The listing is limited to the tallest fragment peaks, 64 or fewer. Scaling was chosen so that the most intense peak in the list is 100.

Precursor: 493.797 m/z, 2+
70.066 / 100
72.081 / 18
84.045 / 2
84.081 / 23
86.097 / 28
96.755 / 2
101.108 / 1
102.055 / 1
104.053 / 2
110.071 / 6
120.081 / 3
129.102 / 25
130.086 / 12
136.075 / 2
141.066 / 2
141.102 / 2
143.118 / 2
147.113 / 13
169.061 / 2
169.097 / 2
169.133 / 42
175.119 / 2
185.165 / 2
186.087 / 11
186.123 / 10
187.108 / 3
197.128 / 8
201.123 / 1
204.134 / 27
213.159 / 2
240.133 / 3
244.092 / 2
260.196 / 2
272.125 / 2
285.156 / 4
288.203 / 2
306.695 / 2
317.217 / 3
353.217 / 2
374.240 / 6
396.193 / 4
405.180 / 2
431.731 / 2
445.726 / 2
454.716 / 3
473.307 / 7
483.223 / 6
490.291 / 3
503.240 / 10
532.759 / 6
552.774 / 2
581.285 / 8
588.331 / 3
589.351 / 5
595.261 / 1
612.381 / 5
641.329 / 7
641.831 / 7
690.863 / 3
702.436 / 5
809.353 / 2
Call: ANVLVTELK (0.99)
Modified residues: none
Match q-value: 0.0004
From protein: Dynein heavy chain, cytosolic (TRIADDRAFT_24890, B3RXD8)
Precursor neutral mass: 985.579 Da
Peak identities: 72.08 V immonium, 84.05 E-H2O immonium, 84.08 K-NH3 immonium, 86.10 L/I immonium, 101.11 K immonium, 102.06 E immonium, 129.10 y1-H2O+, 130.09 y1-NH3+, 147.11 y1+, 169.06 b2-NH3+, 186.09 b2+, 260.20 y2+, 285.16 b3+, 490.29 y4+, 589.35 y5+, 702.44 y6+

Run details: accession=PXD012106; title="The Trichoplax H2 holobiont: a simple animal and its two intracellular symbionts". This sample is of Trichoplax sp. H2 origin. Experimental condition: material: whole animals. Proteolysis: trypsin. Peptides were fragmented with HCD and the spectra were recorded on Q Exactive.